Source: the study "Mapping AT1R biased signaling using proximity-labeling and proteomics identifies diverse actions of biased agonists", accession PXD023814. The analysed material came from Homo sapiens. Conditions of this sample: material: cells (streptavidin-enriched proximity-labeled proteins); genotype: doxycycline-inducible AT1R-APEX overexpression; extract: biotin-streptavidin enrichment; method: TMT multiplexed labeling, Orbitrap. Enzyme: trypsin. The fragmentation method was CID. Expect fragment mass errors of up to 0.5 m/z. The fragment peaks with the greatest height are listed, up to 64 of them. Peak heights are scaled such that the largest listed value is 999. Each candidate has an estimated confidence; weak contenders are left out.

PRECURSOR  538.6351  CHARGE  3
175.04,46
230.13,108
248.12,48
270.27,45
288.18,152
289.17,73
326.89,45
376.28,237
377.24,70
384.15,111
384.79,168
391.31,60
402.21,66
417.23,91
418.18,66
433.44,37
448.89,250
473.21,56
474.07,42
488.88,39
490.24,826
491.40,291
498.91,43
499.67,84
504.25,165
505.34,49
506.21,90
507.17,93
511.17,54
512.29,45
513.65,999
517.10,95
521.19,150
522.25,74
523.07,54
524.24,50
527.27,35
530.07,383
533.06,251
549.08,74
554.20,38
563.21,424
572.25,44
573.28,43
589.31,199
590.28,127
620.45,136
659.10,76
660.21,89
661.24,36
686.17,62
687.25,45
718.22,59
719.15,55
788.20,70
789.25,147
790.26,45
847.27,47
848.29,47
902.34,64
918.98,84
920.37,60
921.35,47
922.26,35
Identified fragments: 376.28 is y1 +K(+229.16) | 490.24 is y2 +N | 589.31 is y3 +V | 718.22 is y4 +E | 847.27 is y5 +E | 402.21 is b2 +(+229.16)-TA | 448.89 is b6^2+ | 513.65 is b7^2+ +E | 563.21 is b8^2+ +V | 521.19 is b3-H2O | 504.25 is b7-H2O^2+ | 511.17 is a3 | 384.15 is b5^2+ or b2-H2O | 377.24 is y1 isotope | 491.40 is y2 isotope
Likeliest peptide: (+229.16)-TAHLDEEVNK(+229.16)
Probability correct: 0.99
PTMs: a TMT 6/10/11-plex tag on the N-terminus and a TMT 6/10/11-plex tag on K10
Calculated mass: 1612.8826 Da
Precursor error: +0.5 ppm
Matched intensity: 51%
Backbone bonds with an ion: 6 of 9
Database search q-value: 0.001
Protein match: C-1-tetrahydrofolate synthase, cytoplasmic (MTHFD1, P11586)
Location: 199-208
Measured neutral mass: 1612.883 Da